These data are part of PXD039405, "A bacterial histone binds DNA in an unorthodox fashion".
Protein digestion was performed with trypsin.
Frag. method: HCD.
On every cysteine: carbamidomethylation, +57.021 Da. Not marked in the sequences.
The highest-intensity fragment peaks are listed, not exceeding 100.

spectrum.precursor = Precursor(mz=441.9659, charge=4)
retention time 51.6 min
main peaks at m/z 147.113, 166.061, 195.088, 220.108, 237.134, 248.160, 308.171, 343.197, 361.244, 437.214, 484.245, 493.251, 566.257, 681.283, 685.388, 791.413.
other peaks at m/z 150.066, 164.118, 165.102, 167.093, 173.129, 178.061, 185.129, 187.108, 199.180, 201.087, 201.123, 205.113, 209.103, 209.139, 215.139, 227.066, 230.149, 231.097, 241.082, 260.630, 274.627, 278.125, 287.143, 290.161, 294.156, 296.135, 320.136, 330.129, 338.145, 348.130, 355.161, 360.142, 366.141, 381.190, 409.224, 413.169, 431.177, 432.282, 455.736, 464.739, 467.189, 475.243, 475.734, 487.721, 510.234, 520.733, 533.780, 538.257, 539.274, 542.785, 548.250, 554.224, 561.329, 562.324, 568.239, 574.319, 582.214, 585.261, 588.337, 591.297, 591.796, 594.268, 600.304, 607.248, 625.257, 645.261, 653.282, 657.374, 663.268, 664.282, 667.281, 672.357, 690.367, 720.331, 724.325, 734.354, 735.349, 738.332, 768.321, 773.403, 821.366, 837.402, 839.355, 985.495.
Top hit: VHAEEDVGHTEEALTK (prob. 0.99)
Modified residues: none
Molecular formula: C74H117N21O29
Calculated monoisotopic mass: 1763.8326 Da
Precursor error: +1.1 ppm
Bonds covered: 14 of 15
From protein: Iron-containing redox enzyme family protein (Bd2464, Q6MKD5)
Organism: Bdellovibrio bacteriovorus
Observed mass: 1763.834 Da
Residues whose order the peaks leave open: V1-H2
Matched peaks:
  147.113 y1
  167.093 int GH-CO
  185.129 int AL
  195.088 int GH
  201.087 int AE
  209.103 int HA
  209.139 a2
  215.139 int LT
  230.149 y2-H2O
  231.097 int TE
  237.134 b2
  248.160 y2
  274.627 b5-H2O 2+
  278.125 int GHT-H2O
  290.161 b3-H2O
  294.156 int VGH
  296.135 int GHT
  308.171 b3
  320.136 int HAE-H2O
  330.129 int AEE
  338.145 int HAE
  360.142 int TEE
  361.244 y3
  431.177 int TEEA
  432.282 y4
  437.214 b4
  455.736 y8-H2O 2+
  464.739 y8 2+
  467.189 int HAEE
  484.245 y9-H2O 2+
  487.721 b9 2+
  493.251 y9 2+
  533.780 y10-H2O 2+
  542.785 y10 2+
  548.250 b5-H2O
  561.329 y5
  566.257 b5
  591.297 y11-H2O 2+
  591.796 y11-H2O 2+ iso1
  600.304 y11 2+
  663.268 b6-H2O
  667.281 b12 2+
  672.357 y6-H2O
  681.283 b6
  690.367 y6
  720.331 y13-H2O 2+
  773.403 y7-H2O
  791.413 y7
  985.495 y9